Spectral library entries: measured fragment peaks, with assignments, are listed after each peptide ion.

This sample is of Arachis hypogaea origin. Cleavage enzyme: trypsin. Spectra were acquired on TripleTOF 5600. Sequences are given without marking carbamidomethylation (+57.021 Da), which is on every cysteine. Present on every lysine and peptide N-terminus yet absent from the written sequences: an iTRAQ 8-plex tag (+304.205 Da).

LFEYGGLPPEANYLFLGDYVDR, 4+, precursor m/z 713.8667
724.3220,100 = y6
971.5284,79 = b6
418.2999,79 = b1
136.0748,72 = imm. Y
451.3127,56
255.0844,55
694.4099,55 = b3
984.4830,54 = y8
552.2720,44 = y4
1768.8909,42
201.1797,39
259.0941,38
175.1182,36 = y1
1084.5752,32
971.4988,31
1097.5674,31 = y9
757.3820,30
565.3561,29 = b2
219.1880,27
305.2101,27
663.3186,27
661.3658,26
147.1061,24
837.4387,24
837.4036,23 = y7
1056.5850,23
159.0928,23
195.1138,23 = y3++
420.2348,23
1084.6194,23 = b7
145.1051,23
550.2869,22
857.4601,22 = b4
694.3829,22
914.5052,21 = b5
509.2245,21
187.0994,20
199.1073,20
418.2779,20
733.4019,19
917.5148,19
618.3623,19
324.1599,19
672.2870,19
536.2842,18
777.4251,18
672.3281,17
564.4048,17
390.3007,16 = a1
533.3327,16
1057.6049,16
548.2899,16
538.3512,16
538.3304,16
645.3061,16
776.4490,16
667.2911,16
851.4227,16
496.2726,16
366.1723,15
635.2737,15
786.4012,15
932.4449,15
575.2401,14
Posterior probability: 99%